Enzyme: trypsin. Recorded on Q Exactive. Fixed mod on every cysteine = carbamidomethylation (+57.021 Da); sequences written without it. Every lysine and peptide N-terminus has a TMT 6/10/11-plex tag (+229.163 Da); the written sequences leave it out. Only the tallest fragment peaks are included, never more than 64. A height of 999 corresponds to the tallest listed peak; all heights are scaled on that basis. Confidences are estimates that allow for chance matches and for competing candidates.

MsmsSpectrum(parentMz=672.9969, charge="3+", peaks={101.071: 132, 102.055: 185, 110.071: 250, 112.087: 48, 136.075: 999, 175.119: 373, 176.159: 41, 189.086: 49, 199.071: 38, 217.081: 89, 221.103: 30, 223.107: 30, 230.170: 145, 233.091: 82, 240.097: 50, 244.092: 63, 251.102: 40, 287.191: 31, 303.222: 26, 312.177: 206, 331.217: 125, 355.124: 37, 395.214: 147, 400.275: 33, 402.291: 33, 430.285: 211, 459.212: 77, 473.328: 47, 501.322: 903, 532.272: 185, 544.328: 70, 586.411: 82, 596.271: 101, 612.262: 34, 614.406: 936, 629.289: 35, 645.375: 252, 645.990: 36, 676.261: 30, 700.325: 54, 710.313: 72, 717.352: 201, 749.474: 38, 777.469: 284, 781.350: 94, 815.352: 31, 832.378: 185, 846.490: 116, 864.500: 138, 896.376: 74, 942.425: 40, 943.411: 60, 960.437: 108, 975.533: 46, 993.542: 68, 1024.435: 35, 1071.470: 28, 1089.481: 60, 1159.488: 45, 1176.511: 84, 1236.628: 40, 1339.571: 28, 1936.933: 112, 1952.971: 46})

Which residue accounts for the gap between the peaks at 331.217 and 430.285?
Taking the difference yields 99.068, in agreement with valine (V), residue mass 99.068.

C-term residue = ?
R, arginine.

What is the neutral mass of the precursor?
2015.969 Da = 3 × (m/z − 1.00728).

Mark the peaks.
175.119 [y1], 312.177 [y2], 459.212 [y3], 596.271 [y4], 710.313 [y5], 781.350 [y6], 896.376 [y7], 1024.435 [y8], 331.217 [b1], 430.285 [b2], 501.322 [b3], 614.406 [b4], 777.469 [b5], 864.500 [b6], 993.542 [b7], 1236.628 [b9], 395.214 [y3-CH4SO], 532.272 [y4-CH4SO], 717.352 [y6-CH4SO], 832.378 [y7-CH4SO], 960.437 [y8-CH4SO], 1089.481 [y9-CH4SO], 1176.511 [y10-CH4SO], 1339.571 [y11-CH4SO], 846.490 [b6-H2O], 975.533 [b7-H2O], 303.222 [a1], 402.291 [a2], 473.328 [a3], 586.411 [a4], 749.474 [a5], 189.086 [internal SE-CO], 199.071 [internal SE-H2O], 217.081 [internal SE], 223.107 [internal YS-CO], 233.091 [internal YS-H2O], 244.092 [internal QD], 251.102 [internal YS], 101.071 [imm Q], 102.055 [imm E], 110.071 [imm H], 112.087 [imm R-NH3], 136.075 [imm Y], 230.170 [whole tag]

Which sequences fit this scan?
TVAIYSEQDANHM[Oxidation]HR
Confidence: very high, 99%

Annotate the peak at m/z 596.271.
That peak, m/z 596.271, is y4: the last 4 residues (HMHR), charge 1+.